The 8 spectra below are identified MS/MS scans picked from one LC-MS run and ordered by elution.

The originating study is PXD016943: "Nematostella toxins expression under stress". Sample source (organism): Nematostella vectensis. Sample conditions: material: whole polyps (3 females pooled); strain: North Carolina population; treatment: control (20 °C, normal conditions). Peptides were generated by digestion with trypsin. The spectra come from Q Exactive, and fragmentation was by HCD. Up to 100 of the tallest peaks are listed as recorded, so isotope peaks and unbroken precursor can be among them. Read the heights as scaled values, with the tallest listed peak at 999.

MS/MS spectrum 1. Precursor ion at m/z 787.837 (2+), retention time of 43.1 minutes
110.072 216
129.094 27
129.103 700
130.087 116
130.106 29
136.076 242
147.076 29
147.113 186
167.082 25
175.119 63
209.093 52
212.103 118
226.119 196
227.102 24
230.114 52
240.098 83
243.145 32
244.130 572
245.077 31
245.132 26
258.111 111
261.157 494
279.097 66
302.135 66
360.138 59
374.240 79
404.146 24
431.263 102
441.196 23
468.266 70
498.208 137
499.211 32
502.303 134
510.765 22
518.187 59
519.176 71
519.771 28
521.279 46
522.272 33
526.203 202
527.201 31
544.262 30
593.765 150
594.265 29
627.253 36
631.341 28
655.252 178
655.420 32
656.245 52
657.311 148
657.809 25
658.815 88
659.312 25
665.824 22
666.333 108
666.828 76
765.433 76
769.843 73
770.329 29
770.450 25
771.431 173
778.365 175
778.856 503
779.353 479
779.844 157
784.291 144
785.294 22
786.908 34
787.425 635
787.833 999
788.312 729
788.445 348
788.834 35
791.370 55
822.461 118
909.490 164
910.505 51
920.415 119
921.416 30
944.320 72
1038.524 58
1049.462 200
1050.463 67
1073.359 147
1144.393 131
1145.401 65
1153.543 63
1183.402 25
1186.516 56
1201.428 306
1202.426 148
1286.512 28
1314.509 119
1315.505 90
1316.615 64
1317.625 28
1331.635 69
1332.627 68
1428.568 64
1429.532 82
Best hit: [Gln->pyro-Glu]-QNYHEEC[Carbamidomethyl]EAGINK
Assignment confidence: 0.99
Fragment matches: y1 +K = 147.113, y2 +N = 261.157, y3 +I = 374.240, y4 +G = 431.263, y5 +A = 502.303, y6 +E = 631.341, y7 +C[Carbamidomethyl] = 791.370, y8 +E = 920.415, y9 +E = 1049.462, y10 +H = 1186.516, y10^2+ = 593.765, b4 = 526.203, b5 +E = 655.252, b6 +E = 784.291, b7 +C[Carbamidomethyl] = 944.320, b8 +E = 1073.359, b9 +A = 1144.393, b10 +G = 1201.428, b11 +I = 1314.509, b12 +N = 1428.568, y1-H2O = 129.103, y1-NH3 = 130.087, y2-H2O = 243.145, y2-NH3 = 244.130, b10-H2O = 1183.402, a4 = 498.208, a5 = 627.253, a11 = 1286.512, prec^2+ = 787.833, int(EAG-H2O) = 240.098, int(EAG) = 258.111, imm H = 110.072, imm Y = 136.076, y1-H2O isotope = 130.106, y2-NH3 isotope = 245.132, a4 isotope = 499.211, b4 isotope = 527.201, y10^2+ isotope = 594.265, b6 isotope = 785.294, y8 isotope = 921.416, y9 isotope = 1050.463, b9 isotope = 1145.401, b10 isotope = 1202.426, b11 isotope = 1315.505

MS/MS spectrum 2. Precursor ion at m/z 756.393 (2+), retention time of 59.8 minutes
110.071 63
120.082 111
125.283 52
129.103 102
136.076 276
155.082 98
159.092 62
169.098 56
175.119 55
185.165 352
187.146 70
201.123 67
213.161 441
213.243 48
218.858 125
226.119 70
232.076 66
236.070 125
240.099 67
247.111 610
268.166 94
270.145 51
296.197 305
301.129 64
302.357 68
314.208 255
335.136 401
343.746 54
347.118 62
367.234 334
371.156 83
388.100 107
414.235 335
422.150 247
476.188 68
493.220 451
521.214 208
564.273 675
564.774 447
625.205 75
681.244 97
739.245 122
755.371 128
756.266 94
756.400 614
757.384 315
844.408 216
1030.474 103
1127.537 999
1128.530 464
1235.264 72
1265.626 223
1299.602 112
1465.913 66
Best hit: LVTAPGESPAEVADR
Assignment confidence: 0.90
Fragment matches: y1 +R = 175.119, y8 = 844.408, y10 +GE = 1030.474, y11 +P = 1127.537, y11^2+ = 564.273, y13 +TA = 1299.602, b2 +LV = 213.161, b3 +T = 314.208, b3-H2O = 296.197, b4-H2O = 367.234, a2 = 185.165, int(PG) = 155.082, int(AP) = 169.098, int(VT) = 201.123, int(APG) = 226.119, int(TAP) = 270.145, int(PGES) = 371.156, y11^2+ isotope = 564.774, y11 isotope = 1128.530

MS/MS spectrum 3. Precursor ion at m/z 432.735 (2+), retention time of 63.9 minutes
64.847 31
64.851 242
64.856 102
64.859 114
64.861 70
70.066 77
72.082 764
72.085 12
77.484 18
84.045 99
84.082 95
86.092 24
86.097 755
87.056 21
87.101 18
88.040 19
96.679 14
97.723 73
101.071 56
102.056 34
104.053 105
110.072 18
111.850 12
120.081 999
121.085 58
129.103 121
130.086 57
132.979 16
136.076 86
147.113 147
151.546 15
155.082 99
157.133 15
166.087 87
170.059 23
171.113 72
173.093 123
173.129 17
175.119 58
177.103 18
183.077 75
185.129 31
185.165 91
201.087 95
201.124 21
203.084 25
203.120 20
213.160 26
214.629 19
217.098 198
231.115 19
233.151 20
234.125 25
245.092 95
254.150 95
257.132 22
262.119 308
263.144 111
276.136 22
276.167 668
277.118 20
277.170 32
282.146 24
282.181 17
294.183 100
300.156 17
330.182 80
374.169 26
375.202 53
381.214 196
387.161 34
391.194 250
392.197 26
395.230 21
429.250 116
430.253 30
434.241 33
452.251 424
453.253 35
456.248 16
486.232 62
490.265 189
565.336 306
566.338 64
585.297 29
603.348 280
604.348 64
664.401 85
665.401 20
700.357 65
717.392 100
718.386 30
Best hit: FNLVDTR
Assignment confidence: 0.99
Fragment matches: y1 +R = 175.119, y2 +T = 276.167, y3 +D = 391.194, y4 +V = 490.265, y5 +L = 603.348, y6 +N = 717.392, b2 +FN = 262.119, b3 +L = 375.202, y3-NH3 = 374.169, b2-NH3 = 245.092, a2 = 234.125, int(LV-CO) = 185.165, int(LV) = 213.160, imm V = 72.082, imm L/I = 86.097, imm N = 87.056, imm D = 88.040, imm F = 120.081, imm L/I isotope = 87.101, imm F isotope = 121.085, y2 isotope = 277.170, y3 isotope = 392.197, y5 isotope = 604.348

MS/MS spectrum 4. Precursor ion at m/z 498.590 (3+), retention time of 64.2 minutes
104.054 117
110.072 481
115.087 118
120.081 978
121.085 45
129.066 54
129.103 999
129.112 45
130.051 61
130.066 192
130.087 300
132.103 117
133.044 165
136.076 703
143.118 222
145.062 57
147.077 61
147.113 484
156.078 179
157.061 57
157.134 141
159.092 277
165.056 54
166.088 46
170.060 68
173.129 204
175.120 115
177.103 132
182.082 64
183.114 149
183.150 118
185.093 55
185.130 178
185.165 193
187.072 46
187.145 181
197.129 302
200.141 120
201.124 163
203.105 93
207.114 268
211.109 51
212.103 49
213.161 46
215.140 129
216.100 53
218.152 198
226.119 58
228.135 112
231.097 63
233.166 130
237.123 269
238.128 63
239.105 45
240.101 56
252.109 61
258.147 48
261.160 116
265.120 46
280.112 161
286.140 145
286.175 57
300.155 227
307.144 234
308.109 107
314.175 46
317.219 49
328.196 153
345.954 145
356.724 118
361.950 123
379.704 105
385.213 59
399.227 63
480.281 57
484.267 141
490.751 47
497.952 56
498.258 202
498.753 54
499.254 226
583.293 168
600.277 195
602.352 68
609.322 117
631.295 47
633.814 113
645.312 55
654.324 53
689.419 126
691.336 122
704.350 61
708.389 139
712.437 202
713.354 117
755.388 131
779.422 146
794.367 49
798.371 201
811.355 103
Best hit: LNTEGFKLEDEAK
Assignment confidence: 0.98
Fragment matches: y1 +K = 147.113, y2 +A = 218.152, y6 = 704.350, y10^2+ = 583.293, y11^2+ +T = 633.814, b2 +LN = 228.135, y1-H2O = 129.103, y1-NH3 = 130.087, y2-NH3 = 201.124, b2-NH3 = 211.109, a2 = 200.141, imm F = 120.081, imm F isotope = 121.085

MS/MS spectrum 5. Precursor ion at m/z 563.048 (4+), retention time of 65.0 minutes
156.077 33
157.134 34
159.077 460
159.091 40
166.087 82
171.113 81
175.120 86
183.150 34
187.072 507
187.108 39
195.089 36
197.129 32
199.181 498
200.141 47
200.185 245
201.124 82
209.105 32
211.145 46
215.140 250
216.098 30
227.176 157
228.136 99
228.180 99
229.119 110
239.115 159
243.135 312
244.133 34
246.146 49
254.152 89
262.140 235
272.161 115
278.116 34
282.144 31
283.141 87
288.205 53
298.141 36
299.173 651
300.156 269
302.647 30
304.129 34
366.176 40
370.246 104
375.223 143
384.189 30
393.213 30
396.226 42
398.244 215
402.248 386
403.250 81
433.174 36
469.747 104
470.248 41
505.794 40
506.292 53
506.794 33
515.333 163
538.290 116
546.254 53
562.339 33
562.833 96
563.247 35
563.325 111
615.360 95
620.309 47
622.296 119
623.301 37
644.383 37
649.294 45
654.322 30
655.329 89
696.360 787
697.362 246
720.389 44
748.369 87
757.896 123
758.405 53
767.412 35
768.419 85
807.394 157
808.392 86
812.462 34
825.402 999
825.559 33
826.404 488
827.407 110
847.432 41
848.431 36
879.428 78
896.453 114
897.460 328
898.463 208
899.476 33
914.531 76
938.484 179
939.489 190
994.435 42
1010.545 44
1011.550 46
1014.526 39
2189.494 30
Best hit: THPGQTISAVDKDSPAEIGGLR
Assignment confidence: 0.90
Fragment matches: y1 +R = 175.120, y2 +L = 288.205, y4 +GG = 402.248, y5 +I = 515.333, y6 +E = 644.383, y8 +PA = 812.462, y10 +DS = 1014.526, y15^2+ = 757.896, b2 +TH = 239.115, b6 = 622.296, b6-H2O^2+ = 302.647, y4 isotope = 403.250, b6 isotope = 623.301, y15^2+ isotope = 758.405

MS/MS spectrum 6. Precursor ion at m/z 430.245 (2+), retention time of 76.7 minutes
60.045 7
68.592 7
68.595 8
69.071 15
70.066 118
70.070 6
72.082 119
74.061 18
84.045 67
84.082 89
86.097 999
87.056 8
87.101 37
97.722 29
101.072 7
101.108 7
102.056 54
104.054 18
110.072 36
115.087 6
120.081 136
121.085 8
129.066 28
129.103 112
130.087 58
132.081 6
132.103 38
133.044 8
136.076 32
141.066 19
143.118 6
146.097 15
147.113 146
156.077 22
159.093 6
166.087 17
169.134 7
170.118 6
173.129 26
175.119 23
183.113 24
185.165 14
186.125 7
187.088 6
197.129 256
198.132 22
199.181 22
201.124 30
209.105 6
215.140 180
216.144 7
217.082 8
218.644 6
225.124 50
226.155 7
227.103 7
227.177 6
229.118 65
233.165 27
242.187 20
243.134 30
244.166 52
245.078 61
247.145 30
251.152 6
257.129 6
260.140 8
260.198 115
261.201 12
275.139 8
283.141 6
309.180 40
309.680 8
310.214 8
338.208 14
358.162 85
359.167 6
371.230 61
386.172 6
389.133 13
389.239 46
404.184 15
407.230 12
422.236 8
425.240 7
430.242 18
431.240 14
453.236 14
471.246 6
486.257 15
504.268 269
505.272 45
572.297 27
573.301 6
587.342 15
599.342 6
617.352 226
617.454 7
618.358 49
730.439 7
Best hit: ELLDEIK
Assignment confidence: 0.98
Fragment matches: y1 +K = 147.113, y2 +I = 260.198, y3 +E = 389.239, y4 +D = 504.268, y5 +L = 617.352, y5^2+ = 309.180, y6 +L = 730.439, b2 +EL = 243.134, b4 +LD = 471.246, y1-H2O = 129.103, y1-NH3 = 130.087, y2-H2O = 242.187, y3-H2O = 371.230, y4-H2O = 486.257, y5-H2O = 599.342, b2-H2O = 225.124, b3-H2O = 338.208, b4-H2O = 453.236, a1 = 102.056, a2 = 215.140, prec^2+ = 430.242, int(LL-CO) = 199.181, int(LD-CO) = 201.124, int(DE-CO) = 217.082, int(LL) = 227.177, int(LD) = 229.118, int(DE) = 245.078, int(LDE) = 358.162, imm E-H2O = 84.045, imm K-NH3 = 84.082, imm L/I = 86.097, imm K = 101.108, imm L/I isotope = 87.101, a2 isotope = 216.144, y2 isotope = 261.201, y5^2+ isotope = 309.680, int(LDE) isotope = 359.167, y4 isotope = 505.272, y5 isotope = 618.358

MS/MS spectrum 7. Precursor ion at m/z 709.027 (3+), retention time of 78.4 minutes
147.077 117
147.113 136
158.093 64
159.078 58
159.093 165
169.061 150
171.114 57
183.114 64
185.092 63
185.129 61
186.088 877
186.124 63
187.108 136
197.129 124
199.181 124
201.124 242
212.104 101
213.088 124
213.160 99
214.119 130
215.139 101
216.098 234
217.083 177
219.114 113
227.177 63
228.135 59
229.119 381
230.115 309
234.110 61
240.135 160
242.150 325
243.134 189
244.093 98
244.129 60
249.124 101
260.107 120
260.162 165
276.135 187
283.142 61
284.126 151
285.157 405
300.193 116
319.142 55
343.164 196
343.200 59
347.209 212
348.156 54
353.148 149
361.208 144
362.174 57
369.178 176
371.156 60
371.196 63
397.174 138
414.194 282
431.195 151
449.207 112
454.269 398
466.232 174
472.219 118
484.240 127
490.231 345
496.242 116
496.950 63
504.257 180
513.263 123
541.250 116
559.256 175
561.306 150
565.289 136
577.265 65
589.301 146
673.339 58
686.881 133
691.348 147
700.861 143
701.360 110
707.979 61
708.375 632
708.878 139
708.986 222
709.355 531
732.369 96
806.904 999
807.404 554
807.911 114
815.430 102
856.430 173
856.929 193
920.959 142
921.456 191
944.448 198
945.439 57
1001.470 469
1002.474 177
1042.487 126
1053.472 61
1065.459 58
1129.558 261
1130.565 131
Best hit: ANVEVPDASIKGPDIDGSAGGR
Assignment confidence: 0.90
Fragment matches: y6 = 504.257, y8 +ID = 732.369, y10 +PD = 944.448, y11 +G = 1001.470, y12 +K = 1129.558, y12^2+ = 565.289, y15^2+ +ASI = 700.861, y17^2+ +PD = 806.904, y18^2+ +V = 856.430, y19^2+ +E = 920.959, b2 +AN = 186.088, b3 +V = 285.157, b4 +E = 414.194, b5 +V = 513.263, b2-NH3 = 169.061, b4-NH3 = 397.174, b5-NH3 = 496.242, a2 = 158.093, int(GSA) = 216.098, int(PDA) = 284.126, int(NVE) = 343.164, int(PDAS) = 371.156, int(PDASI) = 484.240, y15^2+ isotope = 701.360, y17^2+ isotope = 807.404, y17^2+ 2nd isotope = 807.911, y18^2+ isotope = 856.929, y19^2+ isotope = 921.456, y11 isotope = 1002.474, y12 isotope = 1130.565

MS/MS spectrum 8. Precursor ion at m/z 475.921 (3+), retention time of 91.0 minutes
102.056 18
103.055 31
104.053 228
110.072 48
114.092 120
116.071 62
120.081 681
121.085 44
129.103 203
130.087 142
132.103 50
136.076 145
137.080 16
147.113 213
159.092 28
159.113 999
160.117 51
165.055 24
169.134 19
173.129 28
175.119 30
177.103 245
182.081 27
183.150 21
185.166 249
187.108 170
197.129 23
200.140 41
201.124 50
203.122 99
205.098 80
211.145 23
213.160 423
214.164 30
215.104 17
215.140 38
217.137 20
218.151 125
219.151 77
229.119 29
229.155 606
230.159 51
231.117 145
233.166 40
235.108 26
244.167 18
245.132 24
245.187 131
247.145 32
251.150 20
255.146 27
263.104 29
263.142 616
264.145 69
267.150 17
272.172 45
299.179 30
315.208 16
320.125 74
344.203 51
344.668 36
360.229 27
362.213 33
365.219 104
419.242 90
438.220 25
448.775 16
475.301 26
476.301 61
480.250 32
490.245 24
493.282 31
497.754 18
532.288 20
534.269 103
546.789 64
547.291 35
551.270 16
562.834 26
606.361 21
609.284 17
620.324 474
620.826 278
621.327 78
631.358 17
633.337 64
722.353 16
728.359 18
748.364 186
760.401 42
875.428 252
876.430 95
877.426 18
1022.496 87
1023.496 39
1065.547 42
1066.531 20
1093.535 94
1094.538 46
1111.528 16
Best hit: SVFIRDVEDFAK
Assignment confidence: 0.99
Fragment matches: y1 +K = 147.113, y2 +A = 218.151, y3 +F = 365.219, y4 +D = 480.250, y5 +E = 609.284, y8^2+ +RDV = 490.245, y9^2+ +I = 546.789, y10^2+ +F = 620.324, b2 +SV = 187.108, y1-H2O = 129.103, y1-NH3 = 130.087, y2-H2O = 200.140, y2-NH3 = 201.124, a2 = 159.113, int(VFI) = 360.229, int(FIRD) = 532.288, imm E = 102.056, imm F = 120.081, imm F isotope = 121.085, a2 isotope = 160.117, y9^2+ isotope = 547.291, y10^2+ isotope = 620.826, y10^2+ 2nd isotope = 621.327
Likely also present: GFDVDFPR (2+), giving y1 = 175.119, b2 = 205.098, y2 = 272.172, b3 = 320.125, y3 = 419.242, y4 = 534.269, y5 = 633.337, y6 = 748.364